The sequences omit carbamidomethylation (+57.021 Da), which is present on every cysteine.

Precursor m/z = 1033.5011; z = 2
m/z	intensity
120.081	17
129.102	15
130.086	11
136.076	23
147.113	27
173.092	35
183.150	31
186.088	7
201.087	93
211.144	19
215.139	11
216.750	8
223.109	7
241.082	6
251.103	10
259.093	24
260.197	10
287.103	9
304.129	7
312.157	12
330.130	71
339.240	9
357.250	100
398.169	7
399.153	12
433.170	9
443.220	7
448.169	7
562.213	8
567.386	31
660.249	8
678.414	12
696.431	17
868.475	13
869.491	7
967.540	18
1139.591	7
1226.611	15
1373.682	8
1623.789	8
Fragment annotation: y1 +K (147.113), y2 +L (260.197), y3 +P (357.250), y5 +PI (567.386), y6 +E (696.431), y8 +GD (868.475), y9 +V (967.540), y11 +GD (1139.591), y12 +S (1226.611), y13 +F (1373.682), y15 +SY (1623.789), b2 +AE (201.087), b3 +E (330.130), b4 +I (443.220), y1-H2O (129.102), y1-NH3 (130.086), y3-H2O (339.240), y6-H2O (678.414), a2 (173.092), int PI-CO (183.150), int PI (211.144), int SY-CO (223.109), int EE-H2O (241.082), int SY (251.103), int EE (259.093), int SYF (398.169), int GDEP (399.153), imm(F) (120.081), imm(Y) (136.076)
Putative peptide: AEEISYFSGDVGDEPIPLK (confidence 99%)
Mods: none
Formula: C93H140N20O33
Calculated monoisotopic mass: 2064.9892 Da
Mass error: -0.7 ppm
Bonds covered: 13 of 18
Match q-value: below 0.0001
Protein match: DNA topoisomerase 4 subunit A (parC, B4F2J2)
Residues: 716-734
Stretches of unproven order: A1-E2, S5-Y6, G9-D10, G12-D13, P15-I16

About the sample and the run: Organisms in this study: Candida albicans and Proteus mirabilis HI4320. The sample: strain: HI4320; medium: KBM cell culture medium; treatment: none (unconditioned medium); time: 5 h. Digestion of the proteins employed trypsin. Data were collected on Q Exactive HF.